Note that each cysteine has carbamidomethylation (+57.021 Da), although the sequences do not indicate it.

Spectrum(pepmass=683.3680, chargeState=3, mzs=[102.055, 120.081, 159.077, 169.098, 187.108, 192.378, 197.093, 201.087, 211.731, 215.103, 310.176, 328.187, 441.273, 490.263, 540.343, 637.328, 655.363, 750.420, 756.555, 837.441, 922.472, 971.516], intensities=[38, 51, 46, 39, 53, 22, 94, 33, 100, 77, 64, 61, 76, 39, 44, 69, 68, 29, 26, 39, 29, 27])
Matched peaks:
imm E	102.055
imm F	120.081
int(SA)	159.077
a2	187.108
b2-H2O	197.093
int(AE)	201.087
b2	215.103
b3-H2O	310.176
b3	328.187
b4	441.273
y5	490.263
b5	540.343
y6	637.328
b6	655.363
y7	750.420
y8	837.441
Candidates, best first: {"[+42.0106]-ATILVDVVSAEASIFSGQAK": "90%"}
Modified residues: acetylation on the N-terminus
Formula: C91H150N22O31
Monoisotopic mass: 2047.0837 Da
Precursor error: -0.8 ppm
Backbone bonds with an ion: 9 of 19
Species: Cupriavidus necator

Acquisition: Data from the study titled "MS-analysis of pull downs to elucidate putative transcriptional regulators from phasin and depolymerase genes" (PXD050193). The sample was taken from Cupriavidus necator H16. Sample conditions: strain: Re2058/pCB113 (derived from H16); material: promoter pull-down eluate from crude protein extract; medium: mineral salts medium with canola oil and urea; treatment: promoter DNA pull-down. The peptides come from proteins digested with trypsin. These spectra were measured on Q Exactive HF. These are deconvoluted peaks, so an ion of higher charge, the precursor included, can appear at its 1+ m/z.